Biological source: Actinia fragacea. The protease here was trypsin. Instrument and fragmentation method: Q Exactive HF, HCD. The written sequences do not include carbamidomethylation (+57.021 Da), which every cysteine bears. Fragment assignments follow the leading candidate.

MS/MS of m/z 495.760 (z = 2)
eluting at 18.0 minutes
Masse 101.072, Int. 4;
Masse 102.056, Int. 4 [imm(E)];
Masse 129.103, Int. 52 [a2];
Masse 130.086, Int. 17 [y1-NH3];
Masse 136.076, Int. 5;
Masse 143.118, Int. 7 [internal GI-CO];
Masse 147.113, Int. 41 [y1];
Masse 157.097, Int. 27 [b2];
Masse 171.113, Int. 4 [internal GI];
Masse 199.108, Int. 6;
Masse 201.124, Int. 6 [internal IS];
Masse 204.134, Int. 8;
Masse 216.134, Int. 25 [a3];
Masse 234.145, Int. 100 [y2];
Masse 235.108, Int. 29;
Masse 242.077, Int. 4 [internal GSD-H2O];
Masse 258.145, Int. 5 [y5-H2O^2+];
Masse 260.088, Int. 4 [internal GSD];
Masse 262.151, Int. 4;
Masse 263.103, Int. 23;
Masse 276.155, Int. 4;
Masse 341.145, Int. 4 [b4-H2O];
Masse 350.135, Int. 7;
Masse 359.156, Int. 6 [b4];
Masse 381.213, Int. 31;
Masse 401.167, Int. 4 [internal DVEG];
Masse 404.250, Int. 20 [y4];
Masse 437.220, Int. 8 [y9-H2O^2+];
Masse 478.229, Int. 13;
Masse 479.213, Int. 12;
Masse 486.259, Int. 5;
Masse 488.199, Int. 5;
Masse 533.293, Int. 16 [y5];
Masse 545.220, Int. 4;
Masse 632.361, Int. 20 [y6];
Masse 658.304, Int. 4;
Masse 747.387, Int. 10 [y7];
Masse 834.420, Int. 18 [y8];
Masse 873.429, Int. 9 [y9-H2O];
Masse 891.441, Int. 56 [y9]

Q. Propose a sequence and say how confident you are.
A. VGSDVEGISK
Confidence in the match: 99%
Other contenders: none in contention

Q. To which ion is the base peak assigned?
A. The identity of the m/z 234.145 peak is y2: the last 2 residues (SK), charge 1+.

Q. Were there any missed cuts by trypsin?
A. No missed cleavages.

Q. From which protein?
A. Uncharacterized protein LOC116307088 (LOC116307088, A0A6P8J0U0, Actinia tenebrosa), residues 102 to 111.

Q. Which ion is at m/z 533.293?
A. Peak at m/z 533.293, assigned y5: the last 5 residues (EGISK), charge 1+.